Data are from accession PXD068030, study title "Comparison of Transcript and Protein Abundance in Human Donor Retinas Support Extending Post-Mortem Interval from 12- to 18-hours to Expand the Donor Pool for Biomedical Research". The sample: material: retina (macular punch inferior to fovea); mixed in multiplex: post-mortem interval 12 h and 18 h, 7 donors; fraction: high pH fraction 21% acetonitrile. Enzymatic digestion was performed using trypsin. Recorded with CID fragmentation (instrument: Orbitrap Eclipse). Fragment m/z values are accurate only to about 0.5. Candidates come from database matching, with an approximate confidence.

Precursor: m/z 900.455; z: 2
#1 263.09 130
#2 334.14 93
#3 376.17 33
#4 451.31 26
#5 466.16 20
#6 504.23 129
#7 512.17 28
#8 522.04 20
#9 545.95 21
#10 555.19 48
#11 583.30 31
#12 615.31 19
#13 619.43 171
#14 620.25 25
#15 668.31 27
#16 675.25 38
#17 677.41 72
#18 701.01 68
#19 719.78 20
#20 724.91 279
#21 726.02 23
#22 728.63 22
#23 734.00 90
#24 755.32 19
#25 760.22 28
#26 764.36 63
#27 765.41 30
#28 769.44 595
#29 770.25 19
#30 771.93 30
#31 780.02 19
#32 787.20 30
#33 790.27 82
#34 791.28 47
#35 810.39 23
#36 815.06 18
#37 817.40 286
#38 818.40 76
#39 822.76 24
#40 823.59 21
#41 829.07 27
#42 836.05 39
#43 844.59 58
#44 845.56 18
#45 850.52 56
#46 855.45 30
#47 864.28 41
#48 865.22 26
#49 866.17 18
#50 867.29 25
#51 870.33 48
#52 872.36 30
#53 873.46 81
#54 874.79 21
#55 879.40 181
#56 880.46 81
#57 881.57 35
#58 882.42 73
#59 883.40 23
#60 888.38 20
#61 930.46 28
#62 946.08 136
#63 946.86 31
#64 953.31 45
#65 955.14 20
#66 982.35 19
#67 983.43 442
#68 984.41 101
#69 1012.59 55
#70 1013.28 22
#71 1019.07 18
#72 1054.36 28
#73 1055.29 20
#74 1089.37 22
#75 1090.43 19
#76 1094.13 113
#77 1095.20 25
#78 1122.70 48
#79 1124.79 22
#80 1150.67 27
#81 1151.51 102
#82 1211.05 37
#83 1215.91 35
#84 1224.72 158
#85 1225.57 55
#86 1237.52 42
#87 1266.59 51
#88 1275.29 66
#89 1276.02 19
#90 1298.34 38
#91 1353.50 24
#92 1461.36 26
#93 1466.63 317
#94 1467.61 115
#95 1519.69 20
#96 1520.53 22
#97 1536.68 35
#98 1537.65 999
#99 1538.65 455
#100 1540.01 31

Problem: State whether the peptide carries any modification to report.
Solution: Yes. Modification(s): a TMTpro tag on the N-terminus.

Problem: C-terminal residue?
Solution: F = phenylalanine.

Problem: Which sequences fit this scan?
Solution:
  [+304.2071]-DSTFDLPADSIAPF - 0.99

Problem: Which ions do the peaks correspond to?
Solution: 263.09 = y(2), 334.14 = y(3), 755.32 = b(4), 817.40 = y(8), 818.40 = y(8) iso1, 870.33 = b(5), 930.46 = y(9), 983.43 = b(6), 984.41 = b(6) iso1, 1151.51 = b(8), 1266.59 = b(9), 1353.50 = b(10), 1466.63 = b(11), 1467.61 = b(11) iso1, 1519.69 = b(12)-H2O, 1520.53 = b(12)-H2O iso1, 1537.65 = b(12), 1538.65 = b(12) iso1

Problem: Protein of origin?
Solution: Cap-specific mRNA (nucleoside-2'-O-)-methyltransferase 1 (CMTR1, Q8N1G2), residues 778 to 791.

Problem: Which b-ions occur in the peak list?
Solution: b4, b5, b6, b8, b9, b10, b11 and b12.

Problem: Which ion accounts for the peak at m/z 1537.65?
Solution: m/z 1537.65 corresponds to b(12), i.e. the first 12 residues (DSTFDLPADSIA), charge 1+.

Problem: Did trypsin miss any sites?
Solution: No site was missed.